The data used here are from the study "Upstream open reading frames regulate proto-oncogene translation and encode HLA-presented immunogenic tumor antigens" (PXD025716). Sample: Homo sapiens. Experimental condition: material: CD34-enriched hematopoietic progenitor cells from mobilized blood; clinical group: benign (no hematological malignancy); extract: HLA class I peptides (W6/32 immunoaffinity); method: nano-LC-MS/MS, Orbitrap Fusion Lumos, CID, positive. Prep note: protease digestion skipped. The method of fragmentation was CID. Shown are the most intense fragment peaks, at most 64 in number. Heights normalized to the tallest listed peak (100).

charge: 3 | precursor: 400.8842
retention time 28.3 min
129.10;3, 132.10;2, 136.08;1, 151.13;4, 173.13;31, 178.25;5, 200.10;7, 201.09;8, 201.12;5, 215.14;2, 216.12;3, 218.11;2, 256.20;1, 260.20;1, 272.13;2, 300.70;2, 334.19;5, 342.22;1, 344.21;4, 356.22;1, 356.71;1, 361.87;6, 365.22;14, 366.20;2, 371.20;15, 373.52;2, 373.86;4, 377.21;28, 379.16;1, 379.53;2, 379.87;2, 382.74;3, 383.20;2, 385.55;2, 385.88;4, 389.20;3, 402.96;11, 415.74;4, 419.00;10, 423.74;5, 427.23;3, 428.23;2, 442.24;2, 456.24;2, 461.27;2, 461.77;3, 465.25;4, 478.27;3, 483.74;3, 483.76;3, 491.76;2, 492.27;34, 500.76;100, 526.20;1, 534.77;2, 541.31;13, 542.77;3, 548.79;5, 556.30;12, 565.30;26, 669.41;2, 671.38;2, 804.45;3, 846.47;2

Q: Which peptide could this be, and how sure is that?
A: SLFRWRHQA
Confidence: very high, 99%
Could also be: nothing close

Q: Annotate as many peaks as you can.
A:
y7(2+) 500.76
b7(2+) 492.27
a2 173.13
b8(2+) 556.30
y2-NH3 201.09
y2-H2O 200.10
b2 201.12
b6(2+) 423.74
y8-NH3(2+) 548.79
y6(2+) 427.23
b7-NH3(2+) 483.76
y2 218.11
b6 846.47

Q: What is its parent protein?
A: Hsp90 co-chaperone Cdc37 (CDC37, Q16543), residues 27 to 35.